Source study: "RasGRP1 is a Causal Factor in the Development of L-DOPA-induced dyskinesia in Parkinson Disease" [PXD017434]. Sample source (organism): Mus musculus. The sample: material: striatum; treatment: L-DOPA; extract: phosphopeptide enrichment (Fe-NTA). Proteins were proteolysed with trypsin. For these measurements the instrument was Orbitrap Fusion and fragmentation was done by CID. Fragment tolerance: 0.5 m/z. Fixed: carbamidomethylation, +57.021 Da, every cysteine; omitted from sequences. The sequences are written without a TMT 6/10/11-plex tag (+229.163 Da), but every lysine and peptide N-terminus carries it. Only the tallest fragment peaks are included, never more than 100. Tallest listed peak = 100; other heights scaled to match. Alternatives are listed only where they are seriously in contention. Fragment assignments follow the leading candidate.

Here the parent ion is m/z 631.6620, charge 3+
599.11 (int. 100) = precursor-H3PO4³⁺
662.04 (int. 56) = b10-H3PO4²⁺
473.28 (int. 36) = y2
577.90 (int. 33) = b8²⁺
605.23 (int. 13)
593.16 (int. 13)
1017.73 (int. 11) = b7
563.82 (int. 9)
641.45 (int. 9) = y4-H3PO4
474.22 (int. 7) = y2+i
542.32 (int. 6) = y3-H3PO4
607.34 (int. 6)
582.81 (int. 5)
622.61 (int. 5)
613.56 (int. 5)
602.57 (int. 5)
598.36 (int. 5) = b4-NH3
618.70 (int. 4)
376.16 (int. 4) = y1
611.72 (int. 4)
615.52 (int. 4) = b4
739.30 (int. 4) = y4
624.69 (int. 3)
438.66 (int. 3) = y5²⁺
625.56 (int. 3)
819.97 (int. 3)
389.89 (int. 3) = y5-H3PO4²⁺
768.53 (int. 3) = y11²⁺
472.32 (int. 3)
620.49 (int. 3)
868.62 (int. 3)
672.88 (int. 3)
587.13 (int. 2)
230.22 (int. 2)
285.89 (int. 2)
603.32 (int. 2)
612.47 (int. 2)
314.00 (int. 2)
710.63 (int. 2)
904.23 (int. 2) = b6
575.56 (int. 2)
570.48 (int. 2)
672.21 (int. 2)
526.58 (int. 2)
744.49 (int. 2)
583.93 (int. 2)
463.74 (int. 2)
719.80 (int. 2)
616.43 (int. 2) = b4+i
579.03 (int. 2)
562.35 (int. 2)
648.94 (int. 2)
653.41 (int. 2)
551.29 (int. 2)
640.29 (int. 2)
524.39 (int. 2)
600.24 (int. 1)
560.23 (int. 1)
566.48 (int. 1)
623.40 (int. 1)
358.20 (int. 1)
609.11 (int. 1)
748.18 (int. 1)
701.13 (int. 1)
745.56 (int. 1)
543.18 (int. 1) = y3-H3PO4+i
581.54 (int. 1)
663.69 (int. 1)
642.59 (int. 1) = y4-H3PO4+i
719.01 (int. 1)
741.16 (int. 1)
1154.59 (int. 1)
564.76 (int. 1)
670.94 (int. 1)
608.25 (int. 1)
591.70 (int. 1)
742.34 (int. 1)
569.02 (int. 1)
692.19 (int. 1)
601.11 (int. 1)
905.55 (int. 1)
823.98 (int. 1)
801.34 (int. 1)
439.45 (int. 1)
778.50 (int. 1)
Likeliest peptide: QLGSECLHVS[+79.9663]PK
Reliability: very strong
Modifications: phosphorylation on S10
Theoretical neutral mass: 1891.9633 Da
Share of listed intensity explained: 64%
Cleavages seen: 7 of 11
Observed mass: 1891.964 Da